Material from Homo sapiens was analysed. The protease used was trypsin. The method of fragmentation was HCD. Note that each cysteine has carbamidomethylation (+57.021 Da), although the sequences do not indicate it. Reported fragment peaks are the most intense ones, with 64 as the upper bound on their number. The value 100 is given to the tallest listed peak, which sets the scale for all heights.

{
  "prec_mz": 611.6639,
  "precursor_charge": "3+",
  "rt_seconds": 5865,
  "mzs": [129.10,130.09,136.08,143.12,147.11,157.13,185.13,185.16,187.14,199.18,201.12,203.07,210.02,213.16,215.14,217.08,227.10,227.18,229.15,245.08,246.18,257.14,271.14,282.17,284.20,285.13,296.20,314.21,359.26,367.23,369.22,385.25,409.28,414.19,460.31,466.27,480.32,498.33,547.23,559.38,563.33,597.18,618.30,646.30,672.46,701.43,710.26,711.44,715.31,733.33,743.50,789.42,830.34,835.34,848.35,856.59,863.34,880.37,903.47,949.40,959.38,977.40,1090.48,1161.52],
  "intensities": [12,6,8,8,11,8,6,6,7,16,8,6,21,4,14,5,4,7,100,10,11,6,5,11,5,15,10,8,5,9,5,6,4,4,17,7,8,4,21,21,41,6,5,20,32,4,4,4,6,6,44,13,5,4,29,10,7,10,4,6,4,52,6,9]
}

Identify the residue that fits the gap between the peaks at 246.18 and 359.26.
The spacing of 113.08 matches leucine or isoleucine (L/I), whose residue mass is 113.08.

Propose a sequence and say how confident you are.
HFFN[+0.9840]VSDELALVTIVK
Confidence in the match: firm, 99%

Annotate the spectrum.
129.10,y1-H2O
130.09,y1-NH3
147.11,y1
157.13,int. LA-CO
185.13,int. LA
185.16,int. LV-CO
187.14,int. TI-CO
201.12,int. VT
203.07,int. SD
213.16,int. LV
215.14,int. TI
217.08,int. DE-CO
229.15,y2-NH3
245.08,int. DE
246.18,y2
257.14,a2
284.20,int. ALV
285.13,b2
296.20,int. LVT-H2O
314.21,int. LVT
359.26,y3
385.25,int. ALVT
414.19,b3-H2O
460.31,y4
547.23,b4
559.38,y5
618.30,a5
646.30,b5
672.46,y6
715.31,b6-H2O
733.33,b6
743.50,y7
848.35,b7
856.59,y8
949.40,a8
959.38,b8-H2O
977.40,b8
1090.48,b9
1161.52,b10

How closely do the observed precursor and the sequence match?
The m/z should be 611.6646 in theory, so the error is -1.2 ppm.

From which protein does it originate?
Integrin alpha-1 (ITGA1, P56199), residues 338 to 353.

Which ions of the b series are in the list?
b2, b4, b5, b6, b7, b8, b9 and b10.